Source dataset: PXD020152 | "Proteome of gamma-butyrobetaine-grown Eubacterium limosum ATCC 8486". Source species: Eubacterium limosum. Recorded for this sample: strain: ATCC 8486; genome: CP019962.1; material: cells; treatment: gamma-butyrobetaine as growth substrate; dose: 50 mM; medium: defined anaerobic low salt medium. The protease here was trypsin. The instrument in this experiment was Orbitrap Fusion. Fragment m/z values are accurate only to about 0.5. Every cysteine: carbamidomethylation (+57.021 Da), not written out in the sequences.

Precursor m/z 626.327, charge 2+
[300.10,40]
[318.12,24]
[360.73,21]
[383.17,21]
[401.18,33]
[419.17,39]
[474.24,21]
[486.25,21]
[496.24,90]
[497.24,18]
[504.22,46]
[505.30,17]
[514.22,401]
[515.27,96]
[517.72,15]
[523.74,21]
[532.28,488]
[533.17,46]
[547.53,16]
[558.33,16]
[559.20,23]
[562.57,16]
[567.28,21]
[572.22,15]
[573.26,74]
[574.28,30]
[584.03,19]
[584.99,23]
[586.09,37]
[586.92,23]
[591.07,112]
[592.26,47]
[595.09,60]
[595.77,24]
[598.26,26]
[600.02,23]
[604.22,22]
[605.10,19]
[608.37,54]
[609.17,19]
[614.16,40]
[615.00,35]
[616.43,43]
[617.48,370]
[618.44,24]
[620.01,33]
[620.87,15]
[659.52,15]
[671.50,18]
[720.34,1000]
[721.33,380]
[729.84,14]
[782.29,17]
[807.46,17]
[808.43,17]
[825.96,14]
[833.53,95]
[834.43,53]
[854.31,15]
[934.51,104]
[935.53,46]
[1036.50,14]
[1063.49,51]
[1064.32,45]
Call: TSETIPYDVVK
Match probability: 90%
Modifications: none | Calculated monoisotopic mass: 1250.6394 Da | Share of listed intensity explained: 72% | Backbone bonds with an ion: 4 of 10 | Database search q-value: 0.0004
Annotation: {"300.10": "b3-H2O", "318.12": "b3", "360.73": "y6(2+)", "401.18": "b4-H2O", "419.17": "b4", "504.22": "a5", "514.22": "b5-H2O", "515.27": "b5-H2O iso1", "532.28": "b5", "533.17": "b5 iso1", "617.48": "prec-H2O(2+)", "720.34": "y6", "721.33": "y6 iso1", "833.53": "y7", "834.43": "y7 iso1", "934.51": "y8", "935.53": "y8 iso1", "1063.49": "y9"}